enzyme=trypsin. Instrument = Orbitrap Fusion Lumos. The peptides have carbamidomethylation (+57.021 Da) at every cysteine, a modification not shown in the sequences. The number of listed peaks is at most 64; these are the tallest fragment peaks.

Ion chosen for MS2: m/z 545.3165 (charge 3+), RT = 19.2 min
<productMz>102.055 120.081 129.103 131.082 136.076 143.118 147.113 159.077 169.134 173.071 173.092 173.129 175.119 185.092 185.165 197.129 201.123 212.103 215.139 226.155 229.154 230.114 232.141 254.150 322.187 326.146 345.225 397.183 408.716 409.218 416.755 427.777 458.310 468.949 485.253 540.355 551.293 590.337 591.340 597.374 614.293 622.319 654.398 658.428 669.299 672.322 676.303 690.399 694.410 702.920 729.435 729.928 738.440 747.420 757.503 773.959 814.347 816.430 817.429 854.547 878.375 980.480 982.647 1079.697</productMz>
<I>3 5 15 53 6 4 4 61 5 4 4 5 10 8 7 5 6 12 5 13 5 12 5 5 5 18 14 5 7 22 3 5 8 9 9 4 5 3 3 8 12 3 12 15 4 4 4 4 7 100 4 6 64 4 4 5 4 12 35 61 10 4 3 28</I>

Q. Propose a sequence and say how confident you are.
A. SAAPNNPKPVISIIGR
Conf.: 0.99
Also possible: none

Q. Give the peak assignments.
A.
175.119 y1
232.141 y2
345.225 y3
458.310 y4
658.428 y6
854.547 y8
427.777 y8++
982.647 y9
1079.697 y10
540.355 y10++
597.374 y11++
654.398 y12++
702.920 y13++
468.949 y13+++
738.440 y14++
773.959 y15++
159.077 b2
230.114 b3
694.410 y13-NH3++
729.435 y14-H2O++
729.928 y14-NH3++
212.103 b3-H2O
131.082 a2
169.134 int PV-CO
173.129 int IS-CO
197.129 int PV
201.123 int IS
226.155 int PK
326.146 int PNN
397.183 int APNN
551.293 int PNNPK